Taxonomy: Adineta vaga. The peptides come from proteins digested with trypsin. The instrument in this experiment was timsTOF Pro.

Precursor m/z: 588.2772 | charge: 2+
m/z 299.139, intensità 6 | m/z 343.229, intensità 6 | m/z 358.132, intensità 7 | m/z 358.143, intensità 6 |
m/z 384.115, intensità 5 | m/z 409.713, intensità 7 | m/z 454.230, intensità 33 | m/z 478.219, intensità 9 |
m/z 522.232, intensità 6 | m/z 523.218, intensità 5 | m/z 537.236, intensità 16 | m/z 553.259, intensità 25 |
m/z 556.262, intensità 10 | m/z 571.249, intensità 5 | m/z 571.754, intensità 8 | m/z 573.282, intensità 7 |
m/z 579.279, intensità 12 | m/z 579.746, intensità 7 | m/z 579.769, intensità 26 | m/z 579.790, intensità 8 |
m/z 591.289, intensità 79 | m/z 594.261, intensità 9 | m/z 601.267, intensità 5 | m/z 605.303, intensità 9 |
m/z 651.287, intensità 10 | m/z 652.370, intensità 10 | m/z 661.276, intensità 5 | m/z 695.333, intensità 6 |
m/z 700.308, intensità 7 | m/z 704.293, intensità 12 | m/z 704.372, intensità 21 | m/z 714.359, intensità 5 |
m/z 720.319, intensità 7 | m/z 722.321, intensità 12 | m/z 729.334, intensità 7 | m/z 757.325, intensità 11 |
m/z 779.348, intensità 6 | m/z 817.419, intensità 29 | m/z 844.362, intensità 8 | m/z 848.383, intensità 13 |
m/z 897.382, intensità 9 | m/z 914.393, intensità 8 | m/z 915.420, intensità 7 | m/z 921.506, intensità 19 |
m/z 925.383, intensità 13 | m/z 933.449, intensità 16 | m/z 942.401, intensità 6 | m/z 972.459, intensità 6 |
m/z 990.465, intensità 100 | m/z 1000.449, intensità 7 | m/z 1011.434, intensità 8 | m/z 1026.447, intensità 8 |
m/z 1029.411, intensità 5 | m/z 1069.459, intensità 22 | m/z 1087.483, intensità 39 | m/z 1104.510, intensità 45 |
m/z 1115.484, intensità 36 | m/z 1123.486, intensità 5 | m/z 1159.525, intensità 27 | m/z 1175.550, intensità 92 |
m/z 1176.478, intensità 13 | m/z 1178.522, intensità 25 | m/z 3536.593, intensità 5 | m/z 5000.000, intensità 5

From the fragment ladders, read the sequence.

The precursor's neutral mass is 1174.540 Da, given m/z 588.2772 and charge 2+.

Beginning at water plus a proton (19.018), read the y ions from the C-terminus:
y 454.230: +435.212 = unidentified residues
y 591.289: +137.059 = H
y 704.372: +113.083 = L/I
y 933.449: +229.077 = possibly D + N (order not shown)
y 990.465: +57.016 = G
y 1104.510: +114.045 = N
From the last y ion up to MH+: 71.04 = A

For the b series, read from the N-terminus and start from a proton (1.007):
b 358.132: +357.125 = unidentified residues
b 722.321: +364.189 = unidentified residues
b 779.348: +57.027 = G
b 942.401: +163.053 = Y
Spacing between the final b ion and MH+ minus water: 215.14 = possibly K + S (order not shown)

From b 358.132, y 933.449 and the neutral mass: 115.03 = D
From b 358.132, y 704.372 and the neutral mass: 114.05 = N

Partial sequence: ANGDNLHGY[215.14 Da]. L stands for leucine or isoleucine, which have the same mass.

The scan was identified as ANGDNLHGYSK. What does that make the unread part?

- SK: calculated 215.127, observed 215.14
The whole peptide comes to 1174.537 Da, against 1174.540 measured.

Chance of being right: 0.99
Peak identities: {"y4": 454.230, "y5 +H": 591.289, "y6 +L": 704.372, "y7++ +N": 409.713, "y8 +D": 933.449, "y9 +G": 990.465, "y10 +N": 1104.510, "b4": 358.132, "b7 +NLH": 722.321, "b8 +G": 779.348, "b9 +Y": 942.401, "y5-H2O": 573.282, "y9-H2O": 972.459, "y10-NH3": 1087.483, "b9-NH3": 925.383, "b10-H2O": 1011.434, "precursor-H2O++": 579.279, "precursor-NH3++": 579.769, "precursor": 1175.550}